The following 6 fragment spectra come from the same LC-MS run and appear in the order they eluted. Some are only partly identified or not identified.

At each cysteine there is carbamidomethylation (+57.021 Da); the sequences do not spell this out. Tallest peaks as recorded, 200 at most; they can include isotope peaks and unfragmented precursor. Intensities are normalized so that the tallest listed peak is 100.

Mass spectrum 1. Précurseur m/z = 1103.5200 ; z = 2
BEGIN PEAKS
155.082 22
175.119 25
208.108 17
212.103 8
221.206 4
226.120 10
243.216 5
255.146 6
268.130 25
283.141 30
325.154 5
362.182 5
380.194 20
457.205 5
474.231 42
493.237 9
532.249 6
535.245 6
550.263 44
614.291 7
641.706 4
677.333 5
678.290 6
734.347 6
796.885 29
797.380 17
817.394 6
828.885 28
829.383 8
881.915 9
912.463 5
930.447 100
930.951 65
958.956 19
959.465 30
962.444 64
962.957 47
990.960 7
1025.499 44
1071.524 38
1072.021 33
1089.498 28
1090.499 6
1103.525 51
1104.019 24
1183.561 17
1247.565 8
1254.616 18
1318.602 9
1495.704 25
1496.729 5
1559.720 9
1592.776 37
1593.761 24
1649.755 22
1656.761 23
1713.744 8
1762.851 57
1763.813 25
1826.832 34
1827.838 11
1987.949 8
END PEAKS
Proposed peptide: GPAGPP(ox)GPP(ox)GAAGTP(ox)GLQGM(ox)P(ox)GER (75%) / something else (25%)
Neutral mass: 2205.025 Da
Annotated peaks:
930.45	y20-CH4SO 2+
930.95	y20-CH4SO 2+ 13C
962.44	y20 2+
550.26	b7
1025.50	y10-CH4SO
474.23	y4
1592.78	y17-CH4SO
1826.83	y19
283.14	b4
959.47	b12
796.89	y17-CH4SO 2+
828.89	y17 2+
1089.50	y10
268.13	internal-GPP(ox)
175.12	y1
1656.76	y17
155.08	b2
380.19	b5
958.96	y21-CH4SO 2+
1254.62	y13-CH4SO
208.11	b3-H2O
797.38	y17-CH4SO 2+ 13C
1827.84	y19 13C
226.12	b3
1318.60	y13
493.24	b6
1559.72	y16
829.38	y17 2+ 13C
1247.57	y12
1987.95	y22-CH4SO
614.29	y6-CH4SO
990.96	y21 2+
255.15	a4
1090.50	y10 13C
817.39	b10
678.29	y6
532.25	b7-H2O
457.21	y4-NH3
362.18	b5-H2O
325.15	internal-GPP(ox)G

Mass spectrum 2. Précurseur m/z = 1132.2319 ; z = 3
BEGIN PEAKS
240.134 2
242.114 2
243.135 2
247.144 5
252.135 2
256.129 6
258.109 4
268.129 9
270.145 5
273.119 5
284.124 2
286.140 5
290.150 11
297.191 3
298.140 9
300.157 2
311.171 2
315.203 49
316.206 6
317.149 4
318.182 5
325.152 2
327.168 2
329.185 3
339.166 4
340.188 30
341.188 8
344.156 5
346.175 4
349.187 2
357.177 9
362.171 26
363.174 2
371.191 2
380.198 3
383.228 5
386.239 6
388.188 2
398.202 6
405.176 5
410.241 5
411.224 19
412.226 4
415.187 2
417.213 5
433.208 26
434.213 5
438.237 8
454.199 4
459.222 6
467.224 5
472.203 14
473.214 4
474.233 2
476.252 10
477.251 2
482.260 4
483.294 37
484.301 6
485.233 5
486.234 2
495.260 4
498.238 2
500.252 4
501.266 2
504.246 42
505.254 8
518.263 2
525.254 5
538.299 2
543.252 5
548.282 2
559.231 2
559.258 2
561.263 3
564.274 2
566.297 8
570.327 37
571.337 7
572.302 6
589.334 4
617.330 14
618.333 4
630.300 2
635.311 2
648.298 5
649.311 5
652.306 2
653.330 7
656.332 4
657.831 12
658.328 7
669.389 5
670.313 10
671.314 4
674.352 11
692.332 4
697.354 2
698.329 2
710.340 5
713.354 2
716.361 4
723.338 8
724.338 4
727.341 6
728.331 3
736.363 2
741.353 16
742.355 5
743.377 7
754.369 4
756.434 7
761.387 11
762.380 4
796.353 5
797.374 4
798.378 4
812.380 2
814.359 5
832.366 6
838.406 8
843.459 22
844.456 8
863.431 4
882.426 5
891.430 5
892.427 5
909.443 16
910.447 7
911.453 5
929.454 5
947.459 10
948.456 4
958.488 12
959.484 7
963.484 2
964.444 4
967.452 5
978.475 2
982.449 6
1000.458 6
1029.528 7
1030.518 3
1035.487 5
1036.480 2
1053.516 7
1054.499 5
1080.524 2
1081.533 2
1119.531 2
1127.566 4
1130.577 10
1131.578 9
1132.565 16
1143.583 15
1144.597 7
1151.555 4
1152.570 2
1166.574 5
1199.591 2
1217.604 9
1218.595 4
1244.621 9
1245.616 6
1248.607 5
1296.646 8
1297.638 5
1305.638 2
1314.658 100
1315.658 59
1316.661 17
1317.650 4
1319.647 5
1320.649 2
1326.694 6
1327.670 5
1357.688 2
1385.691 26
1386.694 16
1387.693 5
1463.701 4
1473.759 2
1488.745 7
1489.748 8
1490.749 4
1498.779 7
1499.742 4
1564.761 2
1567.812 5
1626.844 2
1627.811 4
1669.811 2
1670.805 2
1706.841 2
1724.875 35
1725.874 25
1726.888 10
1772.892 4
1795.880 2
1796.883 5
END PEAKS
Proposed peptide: DVFAALGSPAPTAGASGQAPELAPSTADSSVSPAPAK with an M+1 precursor (90%) / DVFAALGSPAPTAGASGQ(deam)APELAPSTADSSVSPAPAK (10%)
Deamidation and a 13C precursor both add about 1 Da.
Theoretical neutral mass: 3392.6736 Da; Backbone bonds with an ion: 23 of 36; Source protein: Neural cell adhesion molecule 1 (NCAM1, A0ABI7ZJP6); Taxon: Felis catus; Neutral mass: 3393.674 Da (M+1 peak)
Annotated peaks (first sequence):
1314.66	y14
1315.66	y14 13C
315.20	y3
504.25	b5
483.29	y5
570.33	y6
1724.88	y18
340.19	internal-PEL
362.17	b3
1385.69	y15
433.21	b4
1725.87	y18 13C
843.46	y9
411.22	internal-APEL
1316.66	y14 13C2
1386.69	y15 13C
472.20	internal-PSTAD
617.33	b6
958.49	y10
657.83	y14 2+
761.39	b8
674.35	b7
290.15	internal-FAA
476.25	a5
1726.89	y18 13C2
1130.58	y12
298.14	internal-APE
268.13	internal-PST-H2O
1131.58	y12 13C
357.18	internal-APST
1217.60	y13
505.25	b5 13C
438.24	internal-PAPTA
1296.65	y14-H2O
844.46	y9 13C
1498.78	y16
743.38	b8-H2O
1029.53	y11
658.33	y14 2+ 13C
756.43	y8
959.48	y10 13C
484.30	y5 13C
256.13	internal-SPA
398.20	internal-PTAGA
386.24	y4
316.21	y3 13C
434.21	b4 13C
286.14	internal-PST
1387.69	y15 13C2
649.31	y14-NH3 2+
273.12	internal-SGQ
669.39	y7
344.16	b3-H2O
318.18	internal-VFA
485.23	internal-PTAGAS
270.15	internal-APT
247.14	internal-VF
412.23	internal-APEL 13C
618.33	b6 13C
1127.57	b12
1627.81	y17
589.33	a6
495.26	internal-PAPTAG
329.19	internal-ALGS
297.19	y3-H2O
252.14	internal-APT-H2O
240.13	internal-APA
371.19	internal-SVSP
363.17	b3 13C
1670.81	b19 13C
243.14	internal-EL
242.11	internal-GSP
327.17	internal-PTAG
1669.81	b19
477.25	a5 13C
1199.59	y13-H2O
486.23	internal-PTAGAS 13C

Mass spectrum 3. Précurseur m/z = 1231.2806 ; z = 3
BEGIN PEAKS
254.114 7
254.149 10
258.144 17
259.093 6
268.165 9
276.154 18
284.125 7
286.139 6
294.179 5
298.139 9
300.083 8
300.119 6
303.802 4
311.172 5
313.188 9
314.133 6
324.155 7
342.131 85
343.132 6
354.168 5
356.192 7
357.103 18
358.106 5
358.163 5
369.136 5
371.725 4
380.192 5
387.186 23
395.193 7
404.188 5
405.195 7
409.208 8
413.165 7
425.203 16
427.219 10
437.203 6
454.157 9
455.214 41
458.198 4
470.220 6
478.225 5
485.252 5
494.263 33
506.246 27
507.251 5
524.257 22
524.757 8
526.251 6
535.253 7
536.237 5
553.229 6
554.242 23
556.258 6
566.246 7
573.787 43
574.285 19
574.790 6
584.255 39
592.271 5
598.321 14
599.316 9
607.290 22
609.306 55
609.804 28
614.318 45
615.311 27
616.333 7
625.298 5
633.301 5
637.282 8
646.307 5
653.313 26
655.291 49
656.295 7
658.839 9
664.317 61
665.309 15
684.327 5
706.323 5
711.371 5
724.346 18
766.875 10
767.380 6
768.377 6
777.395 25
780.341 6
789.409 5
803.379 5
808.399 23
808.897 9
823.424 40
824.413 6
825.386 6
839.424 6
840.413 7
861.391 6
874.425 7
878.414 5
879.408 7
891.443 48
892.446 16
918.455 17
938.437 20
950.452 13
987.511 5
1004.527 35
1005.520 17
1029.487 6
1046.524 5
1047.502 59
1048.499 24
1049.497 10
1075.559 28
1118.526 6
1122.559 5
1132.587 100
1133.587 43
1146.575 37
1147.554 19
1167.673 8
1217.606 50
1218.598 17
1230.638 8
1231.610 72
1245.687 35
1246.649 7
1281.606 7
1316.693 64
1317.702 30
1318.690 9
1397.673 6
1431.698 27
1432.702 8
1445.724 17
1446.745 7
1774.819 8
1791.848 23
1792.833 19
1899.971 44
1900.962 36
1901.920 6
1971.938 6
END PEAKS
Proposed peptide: VPAPEPPTEEVAVDTTSAPDELEALGALNLGTTEEK with an M+1 precursor (99%)
Theoretical neutral mass: 3689.8047 Da; Backbone bonds with an ion: 22 of 35; Source protein: SH3 domain-containing protein (NCKIPSD, A0ABI8A9V0); Taxon: Felis catus; Neutral mass: 3690.820 Da (M+1 peak)
Annotated peaks:
1132.59	y11
342.13	internal-PDE
1316.69	b13
664.32	y6
1047.50	b10
1217.61	b12
655.29	internal-PDELEA
891.44	y8
1899.97	y18
1133.59	y11 13C
455.21	internal-PDEL
584.26	internal-PDELE
1146.58	b11
1900.96	y18 13C
1004.53	y9
1245.69	y12
494.26	b5
1317.70	b13 13C
1075.56	y10
506.25	y4
1431.70	b14
653.31	internal-PPTEEV
777.40	y7
1048.50	b10 13C
1791.85	b18
387.19	y3-H2O
607.29	y5
276.15	y2
1445.72	y14
258.14	y2-H2O
918.46	b9
892.45	y8 13C
425.20	internal-EPPT
1049.50	b10 13C2
313.19	internal-ALGA
268.17	b3
298.14	internal-APE
1432.70	b14 13C
324.16	internal-PEP
874.43	y8-NH3
395.19	internal-PAPE
656.30	internal-PDELEA 13C
284.13	internal-APD
405.20	y3
413.17	internal-APDE
356.19	internal-GALN
259.09	internal-EE
556.26	internal-PTEEV
1029.49	b10-H2O
286.14	internal-AVD
343.13	internal-PDE 13C
987.51	y9-NH3
507.25	y4 13C
789.41	b8
646.31	y6-H2O
358.16	internal-EEV
380.19	y7-H2O 2+

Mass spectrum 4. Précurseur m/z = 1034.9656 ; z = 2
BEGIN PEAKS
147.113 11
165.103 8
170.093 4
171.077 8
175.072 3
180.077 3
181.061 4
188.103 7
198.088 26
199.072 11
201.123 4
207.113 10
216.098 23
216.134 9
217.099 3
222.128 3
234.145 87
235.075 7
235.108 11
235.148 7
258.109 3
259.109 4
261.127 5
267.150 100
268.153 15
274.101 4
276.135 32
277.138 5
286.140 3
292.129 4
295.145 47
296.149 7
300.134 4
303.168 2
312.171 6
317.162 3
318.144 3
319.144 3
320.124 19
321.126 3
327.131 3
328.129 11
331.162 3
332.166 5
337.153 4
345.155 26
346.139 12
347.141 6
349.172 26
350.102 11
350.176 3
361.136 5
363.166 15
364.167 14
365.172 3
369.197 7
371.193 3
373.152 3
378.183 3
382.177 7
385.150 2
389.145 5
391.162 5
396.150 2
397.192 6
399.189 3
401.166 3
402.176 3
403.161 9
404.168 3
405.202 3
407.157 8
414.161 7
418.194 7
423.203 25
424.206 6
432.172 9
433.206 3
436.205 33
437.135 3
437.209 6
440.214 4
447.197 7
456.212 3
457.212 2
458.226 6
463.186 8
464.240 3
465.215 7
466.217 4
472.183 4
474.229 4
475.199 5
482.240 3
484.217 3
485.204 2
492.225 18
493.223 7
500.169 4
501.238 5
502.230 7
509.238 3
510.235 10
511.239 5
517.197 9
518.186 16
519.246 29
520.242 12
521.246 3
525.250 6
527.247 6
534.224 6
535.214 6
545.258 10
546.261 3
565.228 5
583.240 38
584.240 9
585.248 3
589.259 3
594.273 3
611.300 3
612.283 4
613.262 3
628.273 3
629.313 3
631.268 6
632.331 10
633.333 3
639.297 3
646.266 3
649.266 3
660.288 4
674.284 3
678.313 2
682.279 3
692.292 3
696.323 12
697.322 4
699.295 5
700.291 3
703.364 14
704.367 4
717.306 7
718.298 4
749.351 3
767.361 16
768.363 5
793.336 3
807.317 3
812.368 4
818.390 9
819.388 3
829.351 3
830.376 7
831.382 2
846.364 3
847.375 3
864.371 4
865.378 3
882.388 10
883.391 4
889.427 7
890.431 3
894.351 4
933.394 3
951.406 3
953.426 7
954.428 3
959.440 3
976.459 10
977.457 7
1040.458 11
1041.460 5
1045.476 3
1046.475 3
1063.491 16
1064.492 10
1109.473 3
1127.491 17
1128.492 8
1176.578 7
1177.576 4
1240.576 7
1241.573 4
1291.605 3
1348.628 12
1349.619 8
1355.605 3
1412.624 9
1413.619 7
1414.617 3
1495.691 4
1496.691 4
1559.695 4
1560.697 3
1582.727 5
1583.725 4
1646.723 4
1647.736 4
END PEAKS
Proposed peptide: FFQSFGDLSSADAIM(ox)SN(deam)SK (99%)
Theoretical neutral mass: 2067.9095 Da; Backbone bonds with an ion: 17 of 18; Source protein: Globin A1 (GLNA1, M3WVZ4); Taxon: Felis catus; Neutral mass: 2067.917 Da
Annotated peaks:
267.15	a2
234.15	y2
295.15	b2
583.24	y5
436.21	y4
276.14	internal-FQ
349.17	y3
198.09	internal-QS-H2O
345.16	internal-FQS-H2O
423.20	b3
216.10	internal-QS
320.12	internal-FGD
492.23	b4-H2O
1127.49	y11
1063.49	y11-CH4SO
767.36	y7
268.15	a2 13C
363.17	internal-FQS
703.36	y7-CH4SO
1348.63	y14-CH4SO
696.32	y6
235.11	internal-SF
350.10	internal-M(ox)SN(deam)
1040.46	y10
147.11	y1
510.24	b4
207.11	internal-SF-CO
882.39	y8
976.46	y10-CH4SO
1064.49	y11-CH4SO 13C
1412.62	y14
818.39	y8-CH4SO
584.24	y5 13C
216.13	y2-H2O
1128.49	y11 13C
463.19	internal-IM(ox)SN(deam)
407.16	internal-SFGD
1413.62	y14 13C
235.15	y2 13C
953.43	y9
296.15	b2 13C
188.10	internal-QS-CO
235.08	internal-M(ox)S
1240.58	y12
1176.58	y12-CH4SO
418.19	y4-H2O
889.43	y9-CH4SO
977.46	y10-CH4SO 13C
424.21	b3 13C
437.21	y4 13C
1582.73	y16-CH4SO
565.23	y5-H2O
277.14	internal-FQ 13C
261.13	internal-IM(ox)
361.14	internal-SSAD
768.36	y7 13C
332.17	internal-AIM(ox)
1041.46	y10 13C
511.24	b4 13C
1495.69	y15-CH4SO
1646.72	y16
1241.57	y12 13C
1583.73	y16-CH4SO 13C
292.13	internal-SFG
1559.70	y15
1177.58	y12-CH4SO 13C
883.39	y8 13C
704.37	y7-CH4SO 13C
864.37	y8-H2O
612.28	y12-NH3 2+
697.32	y6 13C
1496.69	y15-CH4SO 13C
1647.74	y16 13C
201.12	internal-LS
258.11	internal-ADA
1291.61	y13-CH4SO
437.14	internal-M(ox)SN(deam)S
585.25	y5 13C2
371.19	internal-ADAI
331.16	y3-H2O
350.18	y3 13C
954.43	y9 13C
1560.70	y15 13C
286.14	internal-GDL
217.10	internal-SF-H2O
819.39	y8-CH4SO 13C
1355.61	y13
829.35	b7
1109.47	y11-H2O
482.24	a4
433.21	internal-FGDL
1414.62	y14 13C2
321.13	internal-FGD 13C
890.43	y9-CH4SO 13C
749.35	y7-H2O
175.07	internal-SS
639.30	b5-H2O
865.38	y8-H2O 13C

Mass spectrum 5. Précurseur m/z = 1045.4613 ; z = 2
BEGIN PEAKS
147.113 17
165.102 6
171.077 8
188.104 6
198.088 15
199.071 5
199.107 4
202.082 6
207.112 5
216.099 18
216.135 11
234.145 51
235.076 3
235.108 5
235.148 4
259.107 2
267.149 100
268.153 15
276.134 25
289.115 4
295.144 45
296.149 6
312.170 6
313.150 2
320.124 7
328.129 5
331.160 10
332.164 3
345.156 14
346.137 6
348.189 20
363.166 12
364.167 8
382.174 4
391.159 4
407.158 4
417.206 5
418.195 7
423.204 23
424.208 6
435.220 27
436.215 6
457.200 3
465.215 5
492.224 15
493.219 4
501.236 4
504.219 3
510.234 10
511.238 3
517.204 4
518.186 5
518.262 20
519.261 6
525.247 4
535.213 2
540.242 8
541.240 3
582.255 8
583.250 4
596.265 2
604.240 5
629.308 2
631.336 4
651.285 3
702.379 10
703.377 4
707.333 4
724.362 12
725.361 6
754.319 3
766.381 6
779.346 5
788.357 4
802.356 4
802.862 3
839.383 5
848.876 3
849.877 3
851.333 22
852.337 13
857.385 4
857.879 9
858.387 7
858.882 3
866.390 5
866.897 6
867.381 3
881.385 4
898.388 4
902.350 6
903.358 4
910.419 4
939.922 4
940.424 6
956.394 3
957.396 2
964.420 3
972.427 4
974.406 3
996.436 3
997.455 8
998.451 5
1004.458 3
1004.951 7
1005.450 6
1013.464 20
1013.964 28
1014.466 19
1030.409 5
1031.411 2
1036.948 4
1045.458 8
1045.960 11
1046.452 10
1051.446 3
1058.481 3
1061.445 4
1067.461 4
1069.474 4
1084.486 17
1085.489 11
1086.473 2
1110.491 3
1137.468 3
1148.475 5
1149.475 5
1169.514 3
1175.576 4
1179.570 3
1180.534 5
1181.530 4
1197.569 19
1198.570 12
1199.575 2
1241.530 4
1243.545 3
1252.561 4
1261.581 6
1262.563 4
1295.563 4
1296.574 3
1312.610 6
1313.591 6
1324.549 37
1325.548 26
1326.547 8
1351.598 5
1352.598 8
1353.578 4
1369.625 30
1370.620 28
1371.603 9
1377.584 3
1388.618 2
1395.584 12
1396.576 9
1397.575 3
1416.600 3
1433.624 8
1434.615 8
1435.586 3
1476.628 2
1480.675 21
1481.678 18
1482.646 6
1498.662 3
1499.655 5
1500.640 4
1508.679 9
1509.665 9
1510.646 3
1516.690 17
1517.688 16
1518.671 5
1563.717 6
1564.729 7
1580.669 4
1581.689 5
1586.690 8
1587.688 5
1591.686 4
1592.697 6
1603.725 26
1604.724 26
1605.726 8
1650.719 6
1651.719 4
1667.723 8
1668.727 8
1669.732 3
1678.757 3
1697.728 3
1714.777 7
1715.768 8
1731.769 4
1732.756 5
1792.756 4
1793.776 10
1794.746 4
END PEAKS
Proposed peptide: FFQSFGDLSSADAIM(ox)SNSK and a sodium ion in place of a proton (+21.982 Da), position not fixed by the fragments (90%)
Source protein: Globin A1 (GLNA1, M3WVZ4); Taxon: Felis catus; Neutral mass: 2088.908 Da
Annotated peaks:
267.15	a2
234.15	y2
295.14	b2
1324.55	b12
1369.63	y14-CH4SO
1370.62	y14-CH4SO 13C
1013.96	precursor-CH4SO 2+ 13C
435.22	y4
1325.55	b12 13C
1603.73	y16-CH4SO
1604.72	y16-CH4SO 13C
276.13	internal-FQ
423.20	b3
1480.68	a14
348.19	y3
1013.46	precursor-CH4SO 2+
1014.47	precursor-CH4SO 2+ 13C2
1197.57	y12-CH4SO
1481.68	a14 13C
216.10	internal-QS
1516.69	y15-CH4SO
147.11	y1
1084.49	y11-CH4SO
1517.69	y15-CH4SO 13C
198.09	internal-QS-H2O
492.22	b4-H2O
268.15	a2 13C
345.16	internal-FQS-H2O
1198.57	y12-CH4SO 13C
1395.58	b13
363.17	internal-FQS
1045.96	precursor 2+ 13C
1085.49	y11-CH4SO 13C
216.14	y2-H2O
510.23	b4
702.38	y7-CH4SO
331.16	y3-NH3
1396.58	b13 13C
1508.68	b14
1605.73	y16-CH4SO 13C2
997.46	y10-CH4SO
1045.46	precursor 2+
1433.62	y14
582.26	y5
1434.62	y14 13C
1668.73	y16 13C
1326.55	b12 13C2
1667.72	y16
320.12	internal-FGD
418.20	y4-NH3
188.10	internal-QS-CO
766.38	y7
202.08	internal-SN
296.15	b2 13C
866.90	y17-CH4SO 2+ 13C
1261.58	y12
424.21	b3 13C
235.11	internal-SF
207.11	internal-SF-CO
417.21	y4-H2O
839.38	y8-CH4SO
866.39	y17-CH4SO 2+
998.45	y10-CH4SO 13C
898.39	y17 2+
1061.45	y10
235.15	y2 13C
407.16	internal-SFGD
289.12	internal-SNS
1036.95	precursor-NH3 2+
703.38	y7-CH4SO 13C
511.24	b4 13C
332.16	internal-AIM(ox)
1397.58	b13 13C2
1669.73	y16 13C2
1416.60	y14-NH3
1377.58	b13-H2O
235.08	internal-M(ox)S
1199.58	y12-CH4SO 13C2

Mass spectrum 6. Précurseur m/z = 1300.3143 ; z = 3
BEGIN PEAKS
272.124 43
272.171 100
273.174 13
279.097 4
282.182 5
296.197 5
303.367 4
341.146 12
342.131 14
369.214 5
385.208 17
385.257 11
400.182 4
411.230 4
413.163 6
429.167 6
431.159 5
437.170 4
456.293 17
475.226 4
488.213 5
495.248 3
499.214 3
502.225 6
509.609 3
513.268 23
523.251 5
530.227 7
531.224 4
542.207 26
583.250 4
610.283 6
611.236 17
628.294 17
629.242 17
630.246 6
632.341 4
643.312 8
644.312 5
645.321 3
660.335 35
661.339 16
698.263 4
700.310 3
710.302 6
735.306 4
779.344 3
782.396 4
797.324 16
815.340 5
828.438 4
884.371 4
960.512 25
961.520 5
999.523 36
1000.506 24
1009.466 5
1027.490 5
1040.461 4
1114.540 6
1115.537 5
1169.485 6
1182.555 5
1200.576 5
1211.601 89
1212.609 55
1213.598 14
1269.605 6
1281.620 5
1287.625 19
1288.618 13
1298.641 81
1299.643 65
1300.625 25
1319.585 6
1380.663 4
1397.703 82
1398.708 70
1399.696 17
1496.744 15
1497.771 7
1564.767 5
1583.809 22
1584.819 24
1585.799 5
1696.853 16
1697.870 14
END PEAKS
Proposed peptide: DGVLQFPDQSLSPEDAESVSVLSVVSPDTANQEAIPR with an M+2 precursor (90%)
Theoretical neutral mass: 3895.8963 Da; Backbone bonds with an ion: 15 of 36; Source protein: Microtubule associated protein 1A (MAP1A, A0ABI7Z5R3); Taxon: Felis catus; Neutral mass: 3897.921 Da (M+2 peak)
Annotated peaks:
272.17	y2
1211.60	y11
1397.70	y13
1298.64	y12
1398.71	y13 13C
1299.64	precursor 3+
1212.61	y11 13C
272.12	b3
999.52	y9
660.34	b6
542.21	internal-PEDAE
1584.82	y15 13C
513.27	b5
1583.81	y15
1287.63	b12
628.29	internal-PDQSLS
629.24	internal-PEDAES
456.29	y4
385.21	b4
661.34	b6 13C
342.13	internal-PED
273.17	y2 13C
1288.62	b12 13C
341.15	internal-PDQ
385.26	y3
643.31	b6-NH3
1269.61	b12-H2O
1114.54	y10
630.25	internal-PEDAES 13C
282.18	internal-AIP
1200.58	b11
1115.54	y10 13C
488.21	internal-QFPD
1281.62	y12-NH3
644.31	b6-NH3 13C
632.34	a6
1380.66	y13-NH3
645.32	b6-NH3 13C2
499.21	internal-PDTAN

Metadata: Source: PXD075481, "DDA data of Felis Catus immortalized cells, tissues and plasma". Taxonomy: Felis catus. Sample conditions: material: brain tissue; health: healthy. The peptides result from digestion with trypsin. Data were collected with HCD fragmentation on Q Exactive HF.